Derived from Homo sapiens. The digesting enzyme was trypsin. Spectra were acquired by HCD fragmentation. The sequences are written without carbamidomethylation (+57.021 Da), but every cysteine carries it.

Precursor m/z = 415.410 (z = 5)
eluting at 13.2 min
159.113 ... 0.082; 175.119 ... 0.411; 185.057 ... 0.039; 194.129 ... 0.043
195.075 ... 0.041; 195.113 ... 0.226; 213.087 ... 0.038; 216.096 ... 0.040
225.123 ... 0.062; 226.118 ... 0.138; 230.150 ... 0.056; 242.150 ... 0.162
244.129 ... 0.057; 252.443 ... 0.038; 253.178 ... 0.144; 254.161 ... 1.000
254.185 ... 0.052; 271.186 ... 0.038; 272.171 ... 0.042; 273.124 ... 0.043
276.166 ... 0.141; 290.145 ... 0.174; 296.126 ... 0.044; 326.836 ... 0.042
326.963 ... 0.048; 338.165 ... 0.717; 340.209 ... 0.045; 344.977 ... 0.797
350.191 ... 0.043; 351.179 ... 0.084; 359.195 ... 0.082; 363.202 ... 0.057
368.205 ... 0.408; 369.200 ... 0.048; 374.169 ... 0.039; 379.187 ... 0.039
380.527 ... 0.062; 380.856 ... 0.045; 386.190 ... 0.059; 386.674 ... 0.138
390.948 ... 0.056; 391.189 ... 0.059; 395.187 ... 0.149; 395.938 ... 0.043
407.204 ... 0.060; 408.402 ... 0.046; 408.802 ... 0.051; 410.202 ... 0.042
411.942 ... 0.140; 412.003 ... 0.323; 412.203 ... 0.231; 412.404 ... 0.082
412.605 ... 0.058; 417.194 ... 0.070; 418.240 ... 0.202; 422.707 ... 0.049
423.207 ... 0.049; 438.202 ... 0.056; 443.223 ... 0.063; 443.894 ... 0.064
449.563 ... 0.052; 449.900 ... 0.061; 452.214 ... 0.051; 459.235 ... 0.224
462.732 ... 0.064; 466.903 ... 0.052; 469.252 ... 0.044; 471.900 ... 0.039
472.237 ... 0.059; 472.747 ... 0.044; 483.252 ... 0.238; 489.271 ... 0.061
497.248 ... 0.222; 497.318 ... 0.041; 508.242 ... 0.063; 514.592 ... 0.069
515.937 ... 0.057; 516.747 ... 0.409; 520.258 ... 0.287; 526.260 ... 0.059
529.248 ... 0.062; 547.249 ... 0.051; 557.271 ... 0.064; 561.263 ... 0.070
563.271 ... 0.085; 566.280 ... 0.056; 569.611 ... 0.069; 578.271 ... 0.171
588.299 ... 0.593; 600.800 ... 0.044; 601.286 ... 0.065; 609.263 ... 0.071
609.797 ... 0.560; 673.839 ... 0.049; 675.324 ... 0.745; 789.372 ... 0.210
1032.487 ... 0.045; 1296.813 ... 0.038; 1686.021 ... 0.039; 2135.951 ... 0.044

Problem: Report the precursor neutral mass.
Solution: 2072.014 Da, where the mass equals 5 times (m/z − 1.00728).

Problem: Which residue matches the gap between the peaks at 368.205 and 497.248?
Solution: Measured gap 129.043 versus residue mass 129.043: a match to glutamate (E).

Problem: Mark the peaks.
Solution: 175.12 = y1 +R | 290.15 = y2 +D | 418.24 = y3 +K | 578.27 = y4 +C | 675.32 = y5 +P | 338.17 = y5²⁺ | 789.37 = y6 +N | 395.19 = y6²⁺ | 459.24 = y7²⁺ +K | 1032.49 = y8 +D | 516.75 = y8²⁺ | 566.28 = y9²⁺ +V | 609.80 = y10²⁺ +S | 673.84 = y11²⁺ +K | 449.56 = y11³⁺ | 483.25 = y12³⁺ +T | 526.26 = y13³⁺ +E | 254.16 = b2 +RP | 368.21 = b3 +N | 497.25 = b4 +E | 386.19 = b10³⁺ | 466.90 = b12³⁺ +KN | 386.67 = y6-NH3²⁺ | 557.27 = y9-H2O²⁺ | 600.80 = y10-H2O²⁺ | 601.29 = y10-NH3²⁺ | 350.19 = b3-H2O | 351.18 = b3-NH3 | 609.26 = b5-NH3 | 462.73 = b8-H2O²⁺ | 340.21 = a3 | 469.25 = a4 | 412.00 = precursor-NH3⁵⁺ | 230.15 = int(TK) | 244.13 = int(DK) | 359.20 = int(ETK) | 412.20 = precursor-NH3⁵⁺ isotope | 412.40 = precursor-NH3⁵⁺ 2nd isotope | 412.61 = precursor-NH3⁵⁺ 3rd isotope | 449.90 = y11³⁺ isotope

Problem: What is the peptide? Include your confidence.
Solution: RPNEETKSVDKNPCKDR
Probability correct: 99%

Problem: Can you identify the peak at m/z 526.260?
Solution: It is y13³⁺ at m/z 526.260: the last 13 residues (ETKSVDKNPCKDR), charge 3+.

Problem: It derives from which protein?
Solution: E3 ubiquitin-protein ligase RBBP6 (RBBP6, Q7Z6E9), residues 1553 to 1569.